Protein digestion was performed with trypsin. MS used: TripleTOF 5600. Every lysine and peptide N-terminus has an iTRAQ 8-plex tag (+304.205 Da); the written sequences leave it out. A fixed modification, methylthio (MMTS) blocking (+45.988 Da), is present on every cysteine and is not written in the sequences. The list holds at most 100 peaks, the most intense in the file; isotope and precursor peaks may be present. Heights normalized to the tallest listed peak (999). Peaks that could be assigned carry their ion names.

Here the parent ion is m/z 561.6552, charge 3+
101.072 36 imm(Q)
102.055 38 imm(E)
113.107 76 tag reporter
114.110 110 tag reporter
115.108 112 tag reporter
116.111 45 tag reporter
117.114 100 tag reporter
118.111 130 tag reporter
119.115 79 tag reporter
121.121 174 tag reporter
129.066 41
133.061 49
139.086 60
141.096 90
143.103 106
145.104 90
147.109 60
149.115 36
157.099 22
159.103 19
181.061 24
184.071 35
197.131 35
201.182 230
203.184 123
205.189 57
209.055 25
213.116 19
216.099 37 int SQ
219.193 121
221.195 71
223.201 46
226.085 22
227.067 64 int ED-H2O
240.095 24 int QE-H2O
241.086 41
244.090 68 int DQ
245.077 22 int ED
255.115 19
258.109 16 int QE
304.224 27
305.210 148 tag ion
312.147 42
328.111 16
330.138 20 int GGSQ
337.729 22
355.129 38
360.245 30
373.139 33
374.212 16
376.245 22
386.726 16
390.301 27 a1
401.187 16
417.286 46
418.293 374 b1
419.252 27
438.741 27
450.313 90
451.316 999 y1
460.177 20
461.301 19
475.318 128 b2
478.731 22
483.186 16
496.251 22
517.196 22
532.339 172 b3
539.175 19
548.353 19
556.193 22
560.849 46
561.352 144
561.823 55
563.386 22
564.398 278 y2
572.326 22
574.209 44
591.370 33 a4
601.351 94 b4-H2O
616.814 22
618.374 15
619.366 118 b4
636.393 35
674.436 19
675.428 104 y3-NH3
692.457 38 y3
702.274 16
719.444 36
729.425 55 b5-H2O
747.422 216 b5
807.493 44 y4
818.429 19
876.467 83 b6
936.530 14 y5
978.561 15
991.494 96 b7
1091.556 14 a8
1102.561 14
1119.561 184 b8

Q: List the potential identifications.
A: LGGSQEDQIK (firm, 99%)

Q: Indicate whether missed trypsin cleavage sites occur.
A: Missed sites: 0.